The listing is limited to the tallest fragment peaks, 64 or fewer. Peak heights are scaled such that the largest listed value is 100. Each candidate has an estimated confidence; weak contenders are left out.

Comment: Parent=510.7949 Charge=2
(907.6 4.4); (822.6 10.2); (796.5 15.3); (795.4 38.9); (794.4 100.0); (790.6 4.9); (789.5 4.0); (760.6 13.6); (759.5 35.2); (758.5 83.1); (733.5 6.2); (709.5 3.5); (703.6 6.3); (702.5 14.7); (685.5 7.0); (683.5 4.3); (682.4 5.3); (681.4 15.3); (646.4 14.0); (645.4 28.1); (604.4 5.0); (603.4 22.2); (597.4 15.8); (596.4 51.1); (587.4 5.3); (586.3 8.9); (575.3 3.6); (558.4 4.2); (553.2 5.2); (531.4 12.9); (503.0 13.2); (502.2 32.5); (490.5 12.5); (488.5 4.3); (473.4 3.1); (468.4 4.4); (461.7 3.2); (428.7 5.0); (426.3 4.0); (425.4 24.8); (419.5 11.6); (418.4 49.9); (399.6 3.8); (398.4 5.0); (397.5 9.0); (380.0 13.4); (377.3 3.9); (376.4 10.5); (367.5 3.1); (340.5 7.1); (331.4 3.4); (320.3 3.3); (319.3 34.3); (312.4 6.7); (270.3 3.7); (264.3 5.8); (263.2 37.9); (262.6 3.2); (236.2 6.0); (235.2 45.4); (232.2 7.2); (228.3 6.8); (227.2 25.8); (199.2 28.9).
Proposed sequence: YVINLVSGR
Estimated confidence: very strong
Modifications: none; Molecular formula: C46H77N13O13; Bonds covered: 6 of 8; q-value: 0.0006; Observed mass: 1019.575 Da
Fragment matches:
(907.6 4.4) (unassigned); (822.6 10.2) (unassigned); (796.5 15.3) (unassigned); (795.4 38.9) (unassigned); (794.4 100.0) (unassigned); (790.6 4.9) (unassigned); (789.5 4.0) (b7); (760.6 13.6) (unassigned); (759.5 35.2) (y7 M+1); (758.5 83.1) (y7); (733.5 6.2) (unassigned); (709.5 3.5) (unassigned); (703.6 6.3) (b6 M+1); (702.5 14.7) (b6); (685.5 7.0) (b6-NH3); (683.5 4.3) (unassigned); (682.4 5.3) (unassigned); (681.4 15.3) (unassigned); (646.4 14.0) (y6 M+1); (645.4 28.1) (y6); (604.4 5.0) (b5 M+1); (603.4 22.2) (b5); (597.4 15.8) (unassigned); (596.4 51.1) (unassigned); (587.4 5.3) (unassigned); (586.3 8.9) (b5-NH3); (575.3 3.6) (unassigned); (558.4 4.2) (unassigned); (553.2 5.2) (unassigned); (531.4 12.9) (y5); (503.0 13.2) (unassigned); (502.2 32.5) (prec-H2O++); (490.5 12.5) (unassigned); (488.5 4.3) (unassigned); (473.4 3.1) (b4-NH3); (468.4 4.4) (unassigned); (461.7 3.2) (unassigned); (428.7 5.0) (unassigned); (426.3 4.0) (unassigned); (425.4 24.8) (unassigned); (419.5 11.6) (y4 M+1); (418.4 49.9) (y4); (399.6 3.8) (unassigned); (398.4 5.0) (unassigned); (397.5 9.0) (unassigned); (380.0 13.4) (y7++); (377.3 3.9) (unassigned); (376.4 10.5) (b3); (367.5 3.1) (unassigned); (340.5 7.1) (unassigned); (331.4 3.4) (unassigned); (320.3 3.3) (unassigned); (319.3 34.3) (y3); (312.4 6.7) (unassigned); (270.3 3.7) (unassigned); (264.3 5.8) (unassigned); (263.2 37.9) (b2); (262.6 3.2) (unassigned); (236.2 6.0) (unassigned); (235.2 45.4) (a2); (232.2 7.2) (y2); (228.3 6.8) (unassigned); (227.2 25.8) (unassigned); (199.2 28.9) (unassigned).

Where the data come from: Organisms in this study: Bathymodiolus thermophilus and Bathymodiolus azoricus. The sample: material: gill tissue. Proteins were digested with trypsin. Fragment masses are of low resolution, good to about 0.5 m/z.